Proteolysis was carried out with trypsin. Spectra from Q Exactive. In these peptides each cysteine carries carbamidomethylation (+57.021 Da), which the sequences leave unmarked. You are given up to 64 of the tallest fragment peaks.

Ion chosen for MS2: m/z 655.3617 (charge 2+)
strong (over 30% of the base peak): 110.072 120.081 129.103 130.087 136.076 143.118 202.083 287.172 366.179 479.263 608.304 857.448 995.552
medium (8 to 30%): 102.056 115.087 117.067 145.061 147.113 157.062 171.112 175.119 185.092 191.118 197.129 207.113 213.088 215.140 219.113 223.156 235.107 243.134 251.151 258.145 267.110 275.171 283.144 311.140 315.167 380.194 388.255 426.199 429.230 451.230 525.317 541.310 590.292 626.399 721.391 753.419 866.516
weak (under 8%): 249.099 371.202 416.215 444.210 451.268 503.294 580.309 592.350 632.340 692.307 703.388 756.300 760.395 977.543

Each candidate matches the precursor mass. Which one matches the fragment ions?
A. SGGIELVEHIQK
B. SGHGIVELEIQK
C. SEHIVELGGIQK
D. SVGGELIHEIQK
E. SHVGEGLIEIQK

A (SGGIELVEHIQK).

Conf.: high, 99%
Ions assigned: 102.056 -> E immonium, 110.072 -> H immonium, 117.067 -> a2, 129.103 -> y1-H2O, 130.087 -> y1-NH3, 145.061 -> b2, 147.113 -> y1, 202.083 -> b3, 258.145 -> y2-NH3, 275.171 -> y2, 287.172 -> a4, 315.167 -> b4, 366.179 -> int(VEH), 380.194 -> int(EHI), 388.255 -> y3, 416.215 -> a5, 426.199 -> b5-H2O, 444.210 -> b5, 479.263 -> int(LVEH), 525.317 -> y4, 753.419 -> y6, 866.516 -> y7, 977.543 -> y8-H2O, 995.552 -> y8
Likely also present: ELPDPQESIQR (2+), giving 175.119 -> y1, 243.134 -> b2, 503.294 -> y4, 632.340 -> y5, 760.395 -> y6, 857.448 -> y7